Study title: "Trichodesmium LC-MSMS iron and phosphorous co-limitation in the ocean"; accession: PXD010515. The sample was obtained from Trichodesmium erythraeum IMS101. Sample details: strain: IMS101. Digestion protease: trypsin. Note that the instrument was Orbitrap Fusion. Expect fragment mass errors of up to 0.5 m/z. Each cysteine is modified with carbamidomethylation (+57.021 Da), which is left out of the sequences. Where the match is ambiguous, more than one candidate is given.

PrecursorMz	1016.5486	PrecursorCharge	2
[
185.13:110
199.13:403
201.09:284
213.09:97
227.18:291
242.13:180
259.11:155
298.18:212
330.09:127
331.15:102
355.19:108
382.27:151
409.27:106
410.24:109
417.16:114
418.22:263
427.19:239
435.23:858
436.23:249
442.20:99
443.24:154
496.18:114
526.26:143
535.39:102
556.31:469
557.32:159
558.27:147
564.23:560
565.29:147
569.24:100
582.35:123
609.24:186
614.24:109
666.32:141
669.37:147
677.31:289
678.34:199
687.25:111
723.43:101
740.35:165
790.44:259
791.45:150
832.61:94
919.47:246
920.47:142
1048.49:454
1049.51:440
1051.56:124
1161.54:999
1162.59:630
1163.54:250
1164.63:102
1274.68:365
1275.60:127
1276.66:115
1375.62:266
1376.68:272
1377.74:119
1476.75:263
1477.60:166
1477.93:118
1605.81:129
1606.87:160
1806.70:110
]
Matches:
1) LIAEETTILEEILEPYR [almost certain, 99%]
Modified residues: none | Chemical formula: C92H150N20O31 | Theoretical neutral mass: 2031.0776 Da | Precursor mass error: +2.5 ppm | Share of listed intensity explained: 66% | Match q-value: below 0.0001 | Organism: Trichodesmium erythraeum | Observed mass: 2031.083 Da | Residues whose order the peaks leave open: P15-R17
Ion assignments: 435.23 y3 | 564.23 y4 | 677.31 y5 | 790.44 y6 | 919.47 y7 | 1048.49 y8 | 1161.54 y9 | 1274.68 y10 | 1375.62 y11 | 1476.75 y12 | 1605.81 y13 | 227.18 b2 | 298.18 b3 | 427.19 b4 | 556.31 b5 | 417.16 y3-H2O | 418.22 y3-NH3 | 409.27 b4-H2O | 410.24 b4-NH3 | 740.35 b7-H2O | 199.13 a2 | 436.23 y3 isotope | 557.32 b5 isotope | 565.29 y4 isotope | 791.45 y6 isotope | 920.47 y7 isotope | 1162.59 y9 isotope | 1275.60 y10 isotope | 1376.68 y11 isotope | 1477.60 y12 isotope | 1606.87 y13 isotope